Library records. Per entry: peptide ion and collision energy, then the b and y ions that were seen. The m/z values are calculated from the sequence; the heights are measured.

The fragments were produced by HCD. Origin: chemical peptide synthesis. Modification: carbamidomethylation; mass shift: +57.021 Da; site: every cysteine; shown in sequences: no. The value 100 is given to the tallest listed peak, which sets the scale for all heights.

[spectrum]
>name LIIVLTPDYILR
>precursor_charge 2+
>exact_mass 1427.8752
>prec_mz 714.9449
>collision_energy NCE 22
m/z (Th)	INTENSITY	assignment
227.175	45	b2
288.203	2	y2
340.259	46	b3
388.719	1	y6(2+)
401.287	1	y3
439.328	57	b4
495.785	3	y8(2+)
545.319	3	y9(2+)
552.412	30	b5
564.350	2	y4
601.861	31	y10(2+)
653.460	24	b6
658.403	1	y11(2+)
679.377	1	y5
776.430	85	y6
877.478	100	y7
990.562	78	y8
1089.630	50	y9
1202.714	34	y10

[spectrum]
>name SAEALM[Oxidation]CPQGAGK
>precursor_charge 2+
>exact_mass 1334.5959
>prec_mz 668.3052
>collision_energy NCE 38
m/z (Th)	INTENSITY	assignment
147.113	7	y1
159.076	70	b2
204.134	34	y2
275.171	11	y3
288.119	51	b3
332.193	42	y4
359.156	25	b4
432.689	5	y8(2+)
460.251	6	y5
472.240	5	b5
489.231	2	y9(2+)
557.304	100	y6
717.335	45	y7
864.370	25	y8
977.454	10	y9
1048.491	7	y10
1177.534	1	y11

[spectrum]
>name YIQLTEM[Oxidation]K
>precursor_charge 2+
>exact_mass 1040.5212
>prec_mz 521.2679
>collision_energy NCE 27
m/z (Th)	INTENSITY	assignment
147.113	3	y1
262.623	2	y4(2+)
277.155	42	b2
294.148	11	y2
383.194	12	y6(2+)
405.213	22	b3
423.191	7	y3
439.736	8	y7(2+)
518.297	3	b4
524.238	26	y4
637.323	43	y5
765.381	100	y6
878.465	10	y7

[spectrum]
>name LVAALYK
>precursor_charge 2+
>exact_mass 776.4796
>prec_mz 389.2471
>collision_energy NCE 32
m/z (Th)	INTENSITY	assignment
147.113	34	y1
213.160	26	b2
284.197	4	b3
310.176	94	y2
355.234	7	b4
423.260	23	y3
494.297	21	y4
565.334	100	y5
664.403	29	y6

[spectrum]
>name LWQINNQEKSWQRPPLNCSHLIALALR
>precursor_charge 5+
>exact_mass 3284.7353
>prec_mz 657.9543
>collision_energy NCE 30
m/z (Th)	INTENSITY	assignment
175.119	22	y1
288.203	3	y2
300.171	70	b2
359.240	8	y3
428.229	15	b3
453.798	14	y8(2+)
472.324	18	y4
497.314	2	y9(2+)
543.361	66	y5
577.666	3	y15(3+)
620.353	11	y16(3+)
656.445	100	y6
711.390	37	y18(3+)
754.088	15	y19(3+)
769.529	55	y7
778.386	12	b12(2+)
787.945	31	y14(2+)
797.102	20	y20(3+)
839.745	3	b20(3+)
856.437	3	b13(2+)
877.803	16	y22(3+)
906.588	7	y8
915.817	26	y23(3+)
953.512	11	y24(3+)
1066.581	11	y18(2+)

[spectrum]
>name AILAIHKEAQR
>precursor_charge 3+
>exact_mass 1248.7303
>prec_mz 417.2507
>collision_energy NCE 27
m/z (Th)	INTENSITY	assignment
175.119	2	y1
185.128	13	b2
298.213	2	b3
374.215	2	y3
384.709	22	y6(2+)
441.251	12	y7(2+)
476.770	24	y8(2+)
503.257	7	y4
533.312	100	y9(2+)
589.854	5	y10(2+)
631.352	13	y5
768.411	8	y6
881.495	2	y7

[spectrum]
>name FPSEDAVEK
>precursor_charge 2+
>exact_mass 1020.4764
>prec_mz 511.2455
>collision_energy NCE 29
m/z (Th)	INTENSITY	assignment
147.113	5	y1
245.128	9	b2
276.155	4	y2
375.224	1	y3
437.711	100	y8(2+)
446.261	5	y4
561.288	4	y5
576.230	1	b5
647.267	1	b6
690.330	7	y6
746.336	2	b7
777.362	42	y7
874.415	20	y8

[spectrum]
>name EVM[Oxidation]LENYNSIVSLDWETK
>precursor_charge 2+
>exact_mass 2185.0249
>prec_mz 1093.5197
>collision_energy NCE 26
m/z (Th)	INTENSITY	assignment
147.113	4	y1
229.118	3	b2
248.160	17	y2
376.154	33	b3
377.203	14	y3
489.238	14	b4
563.282	27	y4
618.280	19	b5
678.309	52	y5
732.323	9	b6
791.393	16	y6
878.425	100	y7
895.387	17	b7
977.494	60	y8
979.464	14	y16(2+)
1009.430	5	b8
1090.578	17	y9
1096.462	6	b9
1177.610	26	y10
1209.546	7	b10
1291.653	43	y11
1308.614	10	b11
1454.716	19	y12
1508.730	1	b13
1568.759	25	y13
1697.802	9	y14
1810.886	3	y15